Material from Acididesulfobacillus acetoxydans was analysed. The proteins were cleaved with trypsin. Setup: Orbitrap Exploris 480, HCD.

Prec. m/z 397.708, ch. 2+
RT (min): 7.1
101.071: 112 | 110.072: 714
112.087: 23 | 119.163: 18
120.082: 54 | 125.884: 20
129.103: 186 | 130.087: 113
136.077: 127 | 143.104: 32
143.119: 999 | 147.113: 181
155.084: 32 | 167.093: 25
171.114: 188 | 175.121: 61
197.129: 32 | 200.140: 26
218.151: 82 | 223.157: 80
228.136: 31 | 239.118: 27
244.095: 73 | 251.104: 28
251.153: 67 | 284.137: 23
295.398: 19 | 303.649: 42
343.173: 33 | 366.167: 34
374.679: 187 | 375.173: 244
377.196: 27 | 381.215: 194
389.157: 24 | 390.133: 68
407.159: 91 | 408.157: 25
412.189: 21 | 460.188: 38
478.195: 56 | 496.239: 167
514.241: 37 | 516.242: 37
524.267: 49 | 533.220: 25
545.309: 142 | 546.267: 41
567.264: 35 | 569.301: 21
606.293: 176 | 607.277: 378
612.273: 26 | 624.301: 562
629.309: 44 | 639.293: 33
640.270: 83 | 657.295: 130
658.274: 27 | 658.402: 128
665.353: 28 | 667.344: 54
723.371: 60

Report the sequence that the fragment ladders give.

Precursor: m/z 397.708; charge: 2+; neutral mass: 793.401 Da.

In the y series, reading runs from the C-terminus and begins at water plus a proton (19.018):
y1 147.113: +128.095 = K
y2 218.151: +71.038 = A
y3 381.215: +163.064 = Y
y4 496.239: +115.024 = D
y5 624.301: +128.062 = Q
y6 723.371: +99.070 = V
Last y -> MH+ (whole peptide): 71.04 = A

The matching peptide is AVQDYAK; 793.397 Da is its calculated mass.

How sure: near certain
Assigned peaks: 101.071 imm. Q, 129.103 y1-H2O, 130.087 y1-NH3, 136.077 imm. Y, 143.119 a2, 147.113 y1, 171.114 b2, 200.140 y2-H2O, 218.151 y2, 228.136 internal VQ, 244.095 internal QD, 303.649 y5-H2O²⁺, 381.215 y3, 407.159 internal QDY, 478.195 internal QDYA, 496.239 y4, 606.293 y5-H2O, 607.277 y5-NH3, 624.301 y5, 723.371 y6